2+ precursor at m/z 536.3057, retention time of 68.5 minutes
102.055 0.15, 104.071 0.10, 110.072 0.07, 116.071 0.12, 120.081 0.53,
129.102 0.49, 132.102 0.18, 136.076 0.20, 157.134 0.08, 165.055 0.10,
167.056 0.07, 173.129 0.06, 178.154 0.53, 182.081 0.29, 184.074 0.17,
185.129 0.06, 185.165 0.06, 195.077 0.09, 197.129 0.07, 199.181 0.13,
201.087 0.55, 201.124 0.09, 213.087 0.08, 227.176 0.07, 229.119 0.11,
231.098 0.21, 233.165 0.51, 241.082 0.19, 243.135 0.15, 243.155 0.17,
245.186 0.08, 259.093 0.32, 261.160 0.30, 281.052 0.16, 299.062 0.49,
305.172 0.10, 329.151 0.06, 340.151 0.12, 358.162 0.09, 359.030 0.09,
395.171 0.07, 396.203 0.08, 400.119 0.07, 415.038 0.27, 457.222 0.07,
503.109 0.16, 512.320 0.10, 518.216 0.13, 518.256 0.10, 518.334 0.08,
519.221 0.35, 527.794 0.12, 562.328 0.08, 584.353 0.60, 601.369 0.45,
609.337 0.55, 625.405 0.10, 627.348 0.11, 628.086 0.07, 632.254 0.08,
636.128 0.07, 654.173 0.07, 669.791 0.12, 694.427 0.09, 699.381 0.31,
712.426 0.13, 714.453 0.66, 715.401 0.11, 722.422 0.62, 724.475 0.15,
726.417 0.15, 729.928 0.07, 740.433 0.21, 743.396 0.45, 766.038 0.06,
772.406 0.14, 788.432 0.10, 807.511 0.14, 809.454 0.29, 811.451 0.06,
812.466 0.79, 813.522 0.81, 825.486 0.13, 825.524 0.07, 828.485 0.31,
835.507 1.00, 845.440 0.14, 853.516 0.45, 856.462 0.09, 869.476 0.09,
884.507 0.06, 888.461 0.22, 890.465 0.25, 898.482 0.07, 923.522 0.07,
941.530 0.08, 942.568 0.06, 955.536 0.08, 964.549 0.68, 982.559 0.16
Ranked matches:
1. EEVIRLLEA | 99%
Modifications: none; Matched intensity: 38%; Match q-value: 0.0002; Protein's organism: Homo sapiens; Observed mass: 1070.597 Da
Explained peaks:
102.055,a_1
201.087,y_2-H2O
231.098,a_2
241.082,b_2-H2O
259.093,b_2
305.172,b_5-H2O 2+
340.151,b_3-H2O
358.162,b_3
512.320,int RLLE
527.794,parent-NH3 2+
601.369,y_5
609.337,b_5-H2O
627.348,b_5
714.453,y_6
722.422,b_6-H2O
740.433,b_6
813.522,y_7
825.524,a_7
835.507,b_7-H2O
853.516,b_7
942.568,y_8
964.549,b_8-H2O
982.559,b_8

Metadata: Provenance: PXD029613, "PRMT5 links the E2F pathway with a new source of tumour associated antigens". The sample under study is from Homo sapiens. Immunopeptidomics of HLA class I peptides from HCT116 colon cancer cells treated with the PRMT5 inhibitor T1-44 or DMSO vehicle. The aim is to find retained-intron-derived peptides presented on MHC class I after PRMT5 inhibition. Sample details: strain: HCT116; material: colon cancer cells. Proteolytic digestion was not part of the sample preparation. Instrument used: Orbitrap Fusion Lumos.